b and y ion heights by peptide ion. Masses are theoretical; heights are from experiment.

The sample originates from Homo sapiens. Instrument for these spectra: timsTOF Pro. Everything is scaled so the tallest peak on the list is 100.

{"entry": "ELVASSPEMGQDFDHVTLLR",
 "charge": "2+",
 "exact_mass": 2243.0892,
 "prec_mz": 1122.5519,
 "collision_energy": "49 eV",
 "mass_to_charge": [243.134, 342.202, 401.287, 502.335, 587.304, 601.403, 738.462, 813.399, 944.439, 1000.557, 1001.461, 1115.584, 1300.664],
 "abundance": [100, 45, 26, 50, 94, 39, 39, 53, 61, 50, 57, 31, 20],
 "assignment": ["b2", "b3", "y3", "y4", "b6", "y5", "y6", "b8", "b9", "y8", "b10", "y9", "y11"]}

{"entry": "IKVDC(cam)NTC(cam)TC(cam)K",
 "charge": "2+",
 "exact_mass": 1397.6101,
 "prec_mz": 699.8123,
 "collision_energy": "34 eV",
 "mass_to_charge": [242.186, 307.143, 341.255, 408.191, 456.282, 568.222, 616.312, 669.269, 730.355, 783.312, 831.403, 943.343, 991.434, 1058.370, 1092.481, 1157.438, 1252.512, 1285.533],
 "abundance": [41, 100, 62, 39, 38, 55, 32, 47, 44, 53, 28, 52, 4, 95, 38, 81, 27, 20],
 "assignment": ["b2", "y2", "b3", "y3", "b4", "y4", "b5", "y5", "b6", "y6", "b7", "y7", "b8", "y8", "b9", "y9", "b10", "y10"]}

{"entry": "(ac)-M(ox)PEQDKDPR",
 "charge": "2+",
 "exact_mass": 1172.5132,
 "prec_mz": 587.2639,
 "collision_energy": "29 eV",
 "mass_to_charge": [287.106, 515.294, 630.321, 659.234, 887.422],
 "abundance": [74, 74, 70, 35, 100],
 "assignment": ["b2", "y4", "y5", "b5", "y7"]}

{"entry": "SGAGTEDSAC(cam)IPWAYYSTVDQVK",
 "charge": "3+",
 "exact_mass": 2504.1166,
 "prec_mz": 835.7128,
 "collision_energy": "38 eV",
 "mass_to_charge": [374.240, 470.243, 489.267, 503.210, 551.774, 588.335, 618.237, 689.383, 705.269, 728.859, 776.306, 776.415, 900.935, 936.336, 939.478, 1049.420, 1102.542, 1146.473, 1173.579, 1332.552, 1456.711],
 "abundance": [95, 11, 35, 45, 84, 38, 32, 77, 52, 70, 42, 100, 41, 39, 71, 63, 33, 43, 44, 19, 56],
 "assignment": ["y3", "y8++", "y4", "b6", "y9++", "y5", "b7", "y6", "b8", "y12++", "b9", "y7", "y15++", "b10", "y8", "b11", "y9", "b12", "y10", "b13", "y12"]}

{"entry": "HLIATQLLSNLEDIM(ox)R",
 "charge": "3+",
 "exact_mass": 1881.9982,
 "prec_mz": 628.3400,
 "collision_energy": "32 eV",
 "mass_to_charge": [251.150, 322.154, 364.234, 435.238, 489.293, 536.319, 550.265, 664.378, 667.377, 679.308, 777.462, 792.392, 906.435, 977.578, 993.467, 1106.551],
 "abundance": [62, 58, 63, 13, 49, 64, 42, 42, 32, 55, 100, 56, 26, 32, 59, 53],
 "assignment": ["b2", "y2", "b3", "y3", "b9++", "b5", "y4", "b6", "b12++", "y5", "b7", "y6", "y7", "b9", "y8", "y9"]}

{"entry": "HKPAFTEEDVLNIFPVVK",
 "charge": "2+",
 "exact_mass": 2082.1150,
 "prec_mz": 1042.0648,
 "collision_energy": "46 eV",
 "mass_to_charge": [266.161, 434.251, 442.302, 589.371, 682.367, 811.410, 929.582, 1028.650, 1267.632, 1381.675],
 "abundance": [100, 86, 40, 22, 18, 46, 66, 43, 47, 36],
 "assignment": ["b2", "b4", "y4", "y5", "b6", "b7", "y8", "y9", "b11", "b12"]}

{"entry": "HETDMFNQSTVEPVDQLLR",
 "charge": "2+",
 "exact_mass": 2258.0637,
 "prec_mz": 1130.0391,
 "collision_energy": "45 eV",
 "mass_to_charge": [267.109, 288.203, 483.183, 529.346, 614.224, 761.292, 840.494, 875.335, 969.536, 1003.394, 1068.605, 1090.426, 1290.542],
 "abundance": [80, 100, 83, 36, 58, 69, 63, 59, 8, 21, 49, 50, 47],
 "assignment": ["b2", "y2", "b4", "y4", "b5", "b6", "y7", "b7", "y8", "b8", "y9", "b9", "b11"]}

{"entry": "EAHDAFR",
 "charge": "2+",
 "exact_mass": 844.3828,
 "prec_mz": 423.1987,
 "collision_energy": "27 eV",
 "mass_to_charge": [338.146, 393.224, 453.173, 508.251, 524.210, 645.310, 671.278, 716.347],
 "abundance": [28, 39, 29, 100, 24, 51, 19, 20],
 "assignment": ["b3", "y3", "b4", "y4", "b5", "y5", "b6", "y6"]}

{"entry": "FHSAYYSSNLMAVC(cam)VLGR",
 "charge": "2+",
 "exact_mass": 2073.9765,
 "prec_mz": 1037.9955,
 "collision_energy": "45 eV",
 "mass_to_charge": [285.135, 443.204, 606.267, 703.392, 769.330, 774.429, 856.362, 905.470, 1132.597, 1170.521, 1306.661],
 "abundance": [86, 73, 53, 28, 100, 44, 58, 17, 54, 42, 16],
 "assignment": ["b2", "b4", "b5", "y6", "b6", "y7", "b7", "y8", "y10", "b10", "y12"]}

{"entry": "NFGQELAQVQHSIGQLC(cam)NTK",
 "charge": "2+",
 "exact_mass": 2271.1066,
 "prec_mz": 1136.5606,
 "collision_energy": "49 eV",
 "mass_to_charge": [319.140, 522.234, 635.318, 820.398, 987.489, 1020.514, 1115.548, 1157.573, 1512.759],
 "abundance": [90, 62, 41, 63, 100, 50, 37, 27, 20],
 "assignment": ["b3", "y4", "y5", "y7", "b9", "y9", "b10", "y10", "y13"]}

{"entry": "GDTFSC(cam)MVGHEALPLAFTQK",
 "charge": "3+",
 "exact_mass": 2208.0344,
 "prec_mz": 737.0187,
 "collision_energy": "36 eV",
 "mass_to_charge": [274.103, 275.171, 376.219, 402.734, 421.172, 459.276, 508.204, 523.287, 594.325, 611.237, 627.846, 646.755, 656.356, 668.234, 703.297, 705.891, 707.409, 751.824, 771.411, 799.275, 804.461, 851.426, 894.942, 898.343, 917.545, 955.365, 968.476, 988.583, 1019.000, 1092.424, 1117.625, 1221.466, 1254.684, 1292.503, 1311.706, 1405.588, 1410.774, 1541.814],
 "abundance": [12, 6, 42, 33, 10, 12, 6, 33, 35, 10, 16, 8, 13, 7, 4, 18, 34, 6, 11, 5, 100, 35, 70, 8, 30, 5, 22, 17, 29, 7, 14, 6, 6, 9, 3, 7, 1, 5],
 "assignment": ["b3", "y2", "y3", "y7++", "b4", "y8++", "b5", "y4", "y5", "b11++", "y11++", "b12++", "y12++", "b6", "b13++", "y13++", "y6", "b14++", "y14++", "b7", "y7", "y15++", "y16++", "b8", "y8", "b9", "y17++", "y9", "y18++", "b10", "y10", "b11", "y11", "b12", "y12", "b13", "y13", "y14"]}

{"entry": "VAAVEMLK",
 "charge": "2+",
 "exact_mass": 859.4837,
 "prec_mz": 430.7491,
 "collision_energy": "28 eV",
 "mass_to_charge": [242.150, 260.197, 391.237, 520.280, 619.348, 690.385, 761.423],
 "abundance": [24, 46, 37, 94, 69, 100, 82],
 "assignment": ["b3", "y2", "y3", "y4", "y5", "y6", "y7"]}

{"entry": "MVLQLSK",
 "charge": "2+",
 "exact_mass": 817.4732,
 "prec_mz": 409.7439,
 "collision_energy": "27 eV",
 "mass_to_charge": [234.145, 344.200, 347.229, 475.287, 588.372, 687.440],
 "abundance": [67, 62, 97, 100, 63, 24],
 "assignment": ["y2", "b3", "y3", "y4", "y5", "y6"]}

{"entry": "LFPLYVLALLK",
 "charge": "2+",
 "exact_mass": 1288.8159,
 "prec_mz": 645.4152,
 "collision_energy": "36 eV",
 "mass_to_charge": [260.197, 358.213, 373.281, 444.318, 557.402, 656.471, 819.534, 932.618, 1029.671, 1030.634],
 "abundance": [49, 19, 41, 38, 45, 36, 45, 61, 100, 38],
 "assignment": ["y2", "b3", "y3", "y4", "y5", "y6", "y7", "y8", "y9", "b9"]}